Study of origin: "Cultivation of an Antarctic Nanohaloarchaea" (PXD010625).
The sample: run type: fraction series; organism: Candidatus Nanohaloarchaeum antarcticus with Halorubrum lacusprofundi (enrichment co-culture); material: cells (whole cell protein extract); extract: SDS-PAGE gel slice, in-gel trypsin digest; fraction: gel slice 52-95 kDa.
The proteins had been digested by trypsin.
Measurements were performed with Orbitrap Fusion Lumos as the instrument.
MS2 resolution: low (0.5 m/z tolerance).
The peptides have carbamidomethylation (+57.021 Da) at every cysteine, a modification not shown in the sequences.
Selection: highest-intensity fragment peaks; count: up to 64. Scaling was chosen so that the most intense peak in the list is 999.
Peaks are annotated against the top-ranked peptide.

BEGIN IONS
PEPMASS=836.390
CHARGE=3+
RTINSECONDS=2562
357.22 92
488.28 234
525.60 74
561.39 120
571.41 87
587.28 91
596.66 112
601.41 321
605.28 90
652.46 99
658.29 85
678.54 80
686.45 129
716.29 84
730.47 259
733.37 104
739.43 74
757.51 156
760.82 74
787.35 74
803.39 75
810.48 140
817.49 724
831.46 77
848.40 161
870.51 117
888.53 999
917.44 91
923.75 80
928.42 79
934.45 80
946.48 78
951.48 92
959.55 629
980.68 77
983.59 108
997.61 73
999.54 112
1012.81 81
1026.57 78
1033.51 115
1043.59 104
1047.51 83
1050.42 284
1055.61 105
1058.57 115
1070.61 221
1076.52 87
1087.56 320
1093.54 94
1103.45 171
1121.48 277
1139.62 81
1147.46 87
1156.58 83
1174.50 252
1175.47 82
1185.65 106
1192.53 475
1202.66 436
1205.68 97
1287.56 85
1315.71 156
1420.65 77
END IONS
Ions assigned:
488.28  y4
561.39  b10(2+)
587.28  b5-H2O
596.66  b11(2+)
601.41  y5
605.28  b5
658.29  y12(2+)
716.29  b6-NH3
730.47  y6
733.37  b6
787.35  y15(2+)
810.48  b15(2+)
817.49  y7
831.46  b7-NH3
848.40  b7
870.51  y8-H2O
888.53  y8
917.44  b8-H2O
959.55  y9
1033.51  b9-NH3
1050.42  b9
1070.61  y10-NH3
1087.56  y10
1103.45  b10-H2O
1121.48  b10
1174.50  b11-H2O
1175.47  b11-H2O+i
1185.65  y11-NH3
1192.53  b11
1202.66  y11
1287.56  b12-H2O
1315.71  y12
1420.65  b13
Putative peptide: VFNDEQDSDAALDQAASEIREAL, very strong, 99%
Formula: C104H163N29O43
Bonds covered: 15 of 22
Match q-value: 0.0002
Stretches of unproven order: V1-E5, R20-L23